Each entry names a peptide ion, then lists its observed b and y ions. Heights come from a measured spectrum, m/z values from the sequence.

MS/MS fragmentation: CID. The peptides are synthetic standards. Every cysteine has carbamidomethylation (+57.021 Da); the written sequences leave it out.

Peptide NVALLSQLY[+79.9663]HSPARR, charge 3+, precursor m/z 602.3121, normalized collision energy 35
214.119/5 [b2], 285.156/5 [b3], 398.240/2 [b4], 483.719/1 [y7^2], 540.261/1 [y8^2], 647.806/11 [y10^2], 704.348/23 [y11^2], 760.890/16 [y12^2]
796.409/100 [y13^2]

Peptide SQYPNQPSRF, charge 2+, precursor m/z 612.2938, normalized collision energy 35
216.098/32 [b2], 322.187/1 [y2], 379.161/33 [b3], 409.219/2 [y3], 423.217/6 [y7^2], 504.749/61 [y8^2], 506.272/54 [y4], 529.754/28 [b9^2]
568.778/2 [y9^2], 590.257/6 [b5], 634.331/5 [y5], 718.315/28 [b6], 748.374/3 [y6], 845.426/100 [y7], 902.400/1 [b8], 1008.490/40 [y8]

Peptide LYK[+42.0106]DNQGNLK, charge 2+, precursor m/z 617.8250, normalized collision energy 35
260.197/7 [y2], 277.155/14 [b2], 374.240/5 [y3], 431.261/21 [y4], 447.260/45 [b3], 479.751/89 [y8^2], 544.772/2 [b9^2], 559.320/8 [y5]
561.283/58 [y9^2], 562.287/16 [b4], 673.363/26 [y6], 676.330/4 [b5], 788.390/100 [y7], 804.389/7 [b6], 861.410/2 [b7], 958.495/97 [y8]
975.453/6 [b8], 1088.537/10 [b9], 1121.559/2 [y9]